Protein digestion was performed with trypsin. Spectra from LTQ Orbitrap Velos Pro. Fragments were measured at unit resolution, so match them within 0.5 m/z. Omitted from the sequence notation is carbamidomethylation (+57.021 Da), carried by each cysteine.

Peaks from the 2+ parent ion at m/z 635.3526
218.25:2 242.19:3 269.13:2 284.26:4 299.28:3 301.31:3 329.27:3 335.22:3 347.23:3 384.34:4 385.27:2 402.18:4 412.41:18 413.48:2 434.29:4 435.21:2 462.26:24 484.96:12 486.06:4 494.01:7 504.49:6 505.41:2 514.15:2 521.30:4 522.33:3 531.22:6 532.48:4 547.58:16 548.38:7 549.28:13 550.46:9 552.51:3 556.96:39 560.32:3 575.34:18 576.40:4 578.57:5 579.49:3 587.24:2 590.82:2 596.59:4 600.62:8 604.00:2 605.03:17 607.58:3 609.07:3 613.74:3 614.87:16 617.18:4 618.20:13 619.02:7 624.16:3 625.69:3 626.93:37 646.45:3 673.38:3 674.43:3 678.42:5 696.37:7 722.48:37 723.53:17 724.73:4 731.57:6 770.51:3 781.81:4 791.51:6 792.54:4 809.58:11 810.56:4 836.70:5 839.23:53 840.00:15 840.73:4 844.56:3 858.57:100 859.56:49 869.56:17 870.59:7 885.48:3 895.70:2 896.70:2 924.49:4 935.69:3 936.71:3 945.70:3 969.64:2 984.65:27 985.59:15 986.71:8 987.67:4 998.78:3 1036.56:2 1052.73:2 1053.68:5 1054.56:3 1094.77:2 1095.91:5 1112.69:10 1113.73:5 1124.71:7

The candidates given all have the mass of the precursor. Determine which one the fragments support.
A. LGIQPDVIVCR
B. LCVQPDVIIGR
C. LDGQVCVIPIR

The answer is LGIQPDVIVCR, option A. Matched b and y ions per candidate: 16 for A, 4 for B and 8 for C.

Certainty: high
Matched peaks: y2 at 335.22; y3 at 434.29; y4 at 547.58; y5 at 646.45; y7 at 858.57; b3 at 284.26; b4 at 412.41; b8 at 836.70; b9 at 935.69; y8-NH3 at 969.64; y8-H2O(2+) at 484.96; b4 isotope at 413.48; y7 isotope at 859.56